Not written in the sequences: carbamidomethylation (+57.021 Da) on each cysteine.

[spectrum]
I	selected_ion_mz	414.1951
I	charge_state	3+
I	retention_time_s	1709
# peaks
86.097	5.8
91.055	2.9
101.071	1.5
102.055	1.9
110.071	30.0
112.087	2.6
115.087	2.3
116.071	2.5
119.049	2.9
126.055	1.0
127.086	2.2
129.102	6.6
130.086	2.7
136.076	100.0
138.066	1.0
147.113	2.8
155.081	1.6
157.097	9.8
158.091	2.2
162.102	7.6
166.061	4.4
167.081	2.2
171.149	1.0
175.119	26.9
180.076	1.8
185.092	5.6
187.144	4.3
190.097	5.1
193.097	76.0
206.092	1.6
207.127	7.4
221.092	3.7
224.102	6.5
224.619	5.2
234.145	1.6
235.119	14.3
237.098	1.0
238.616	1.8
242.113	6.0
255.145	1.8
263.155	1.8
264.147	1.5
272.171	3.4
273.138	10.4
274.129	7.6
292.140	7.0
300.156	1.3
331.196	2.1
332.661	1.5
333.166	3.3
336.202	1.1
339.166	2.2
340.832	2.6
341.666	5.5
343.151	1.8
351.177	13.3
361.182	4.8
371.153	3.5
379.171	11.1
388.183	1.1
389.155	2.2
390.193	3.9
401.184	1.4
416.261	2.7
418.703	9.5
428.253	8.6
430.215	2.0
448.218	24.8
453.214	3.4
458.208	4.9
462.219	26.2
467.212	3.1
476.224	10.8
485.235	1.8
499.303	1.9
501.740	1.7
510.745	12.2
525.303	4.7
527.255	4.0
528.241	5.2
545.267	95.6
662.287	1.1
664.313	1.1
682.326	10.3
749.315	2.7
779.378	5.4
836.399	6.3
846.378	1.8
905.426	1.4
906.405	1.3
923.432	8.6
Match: GYPSGPHPSADR (99%)
Modified residues: none
Theoretical neutral mass: 1239.5632 Da
Explained intensity: 79%
Backbone bonds with an ion: 10 of 11
Stretches of unproven order: G1-Y2
Interpreted peaks:
- imm(H), 110.071
- imm(R-NH3), 112.087
- internal-GP-CO, 127.086
- imm(Y), 136.076
- internal-GP, 155.081
- internal-PS-CO, 157.097
- y1-NH3, 158.091
- internal-PS-H2O, 167.081
- y1, 175.119
- internal-PS, 185.092
- a2, 193.097
- b2, 221.092
- internal-PSG-H2O, 224.102
- internal-PH, 235.119
- internal-PSG, 242.113
- y5²⁺, 273.138
- internal-GPH, 292.140
- y6-H2O²⁺, 332.661
- internal-PSGP, 339.166
- y10³⁺, 340.832
- y6²⁺, 341.666
- y3, 361.182
- internal-PSAD, 371.153
- internal-SGPH, 379.171
- b8-H2O²⁺, 388.183
- y7²⁺, 390.193
- y8²⁺, 418.703
- y4, 448.218
- y9-H2O²⁺, 453.214
- y9²⁺, 462.219
- b10-H2O²⁺, 467.212
- b10²⁺, 476.224
- y10-H2O²⁺, 501.740
- y10²⁺, 510.745
- y5-H2O, 527.255
- y5-NH3, 528.241
- y5, 545.267
- y6-H2O, 664.313
- y6, 682.326
- y7, 779.378
- y8, 836.399
- y9-H2O, 905.426
- y9-NH3, 906.405
- y9, 923.432

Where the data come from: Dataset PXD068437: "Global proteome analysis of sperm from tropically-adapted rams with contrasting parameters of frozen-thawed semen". Source species: Ovis aries. Conditions of this sample: strain: hair sheep. The proteins were cleaved with trypsin. The mass spectrometer used for acquisition was Q Exactive Plus.